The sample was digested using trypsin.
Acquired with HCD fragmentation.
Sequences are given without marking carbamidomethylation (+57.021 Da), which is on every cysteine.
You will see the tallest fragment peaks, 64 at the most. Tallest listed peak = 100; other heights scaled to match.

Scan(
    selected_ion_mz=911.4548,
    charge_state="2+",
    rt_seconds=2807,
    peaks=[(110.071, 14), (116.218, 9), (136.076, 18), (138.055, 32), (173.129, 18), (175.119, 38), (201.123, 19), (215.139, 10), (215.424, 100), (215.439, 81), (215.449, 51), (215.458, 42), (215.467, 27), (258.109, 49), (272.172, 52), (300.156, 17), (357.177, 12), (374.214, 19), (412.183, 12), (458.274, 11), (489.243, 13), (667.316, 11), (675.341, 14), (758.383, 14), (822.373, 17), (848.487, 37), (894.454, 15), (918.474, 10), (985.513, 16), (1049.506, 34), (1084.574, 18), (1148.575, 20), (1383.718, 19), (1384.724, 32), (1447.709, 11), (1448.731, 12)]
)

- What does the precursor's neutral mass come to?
  From (m/z − 1.00728) × 2 we get 1820.895 Da.

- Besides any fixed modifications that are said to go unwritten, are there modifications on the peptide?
  Yes, oxidation on M11.

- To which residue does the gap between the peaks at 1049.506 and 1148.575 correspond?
  With a residue mass of 99.068, valine (V) matches the gap of 99.069.

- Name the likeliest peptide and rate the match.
  SSTVGEIVNLM[Oxidation]SVDAQR
Confidence in the match: very high

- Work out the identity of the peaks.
  175.119: y1+ | 374.214: y3+ | 489.243: y4+ | 675.341: y6+ | 822.373: y7+ | 1049.506: y9+ | 1148.575: y10+ | 1447.709: y13+ | 758.383: y7-CH4SO+ | 985.513: y9-CH4SO+ | 1084.574: y10-CH4SO+ | 1383.718: y13-CH4SO+ | 258.109: b3-H2O+ | 357.177: b4-H2O+ | 300.156: internal GEI | 1384.724: y13-CH4SO+ iso1

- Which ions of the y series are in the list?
  y1, y3, y4, y6, y7, y9, y10 and y13.